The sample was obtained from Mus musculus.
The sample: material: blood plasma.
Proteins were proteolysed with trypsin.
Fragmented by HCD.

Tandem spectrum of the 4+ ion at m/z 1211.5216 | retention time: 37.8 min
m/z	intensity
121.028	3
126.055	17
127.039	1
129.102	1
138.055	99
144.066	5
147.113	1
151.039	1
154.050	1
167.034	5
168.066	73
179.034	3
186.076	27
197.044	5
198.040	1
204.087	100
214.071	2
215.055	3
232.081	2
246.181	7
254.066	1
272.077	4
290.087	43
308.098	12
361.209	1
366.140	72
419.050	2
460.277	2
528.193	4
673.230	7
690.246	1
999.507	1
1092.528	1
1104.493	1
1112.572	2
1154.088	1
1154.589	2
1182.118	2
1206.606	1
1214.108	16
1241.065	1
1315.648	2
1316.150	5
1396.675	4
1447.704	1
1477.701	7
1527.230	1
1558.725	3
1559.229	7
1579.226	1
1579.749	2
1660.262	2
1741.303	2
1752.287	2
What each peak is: 147.113 = y1 +K; 246.181 = y2 +V; 361.209 = y3 +D; 460.277 = y4 +V; 129.102 = y1-H2O; 138.055 = ox HexNAc fragment; 144.066 = ox HexNAc fragment; 168.066 = ox HexNAc-2H2O; 186.076 = ox HexNAc-H2O; 204.087 = ox HexNAc; 290.087 = ox NeuGc-H2O; 308.098 = ox NeuGc; 366.140 = ox HexHexNAc; 528.193 = ox Hex2HexNAc; 1112.572 = Y0++; 1214.108 = Y1++; 1315.648 = Y2++; 1396.675 = Y3++; 1477.701 = Y4++; 1558.725 = Y5++; 1316.150 = Y2++ 13C; 1559.229 = Y5++ 13C
Best match: IN[+2618.9098]VSYTGERPSSNM[+15.9949]VIVDVK
Match probability: 90%
Elemental formula: C194H320N32O107S
Calculated mass: 4842.0303 Da
Precursor error: +5.6 ppm
Intensity explained: 86%
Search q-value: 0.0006
Protein's organism: Mus musculus
Observed mass: 4842.057 Da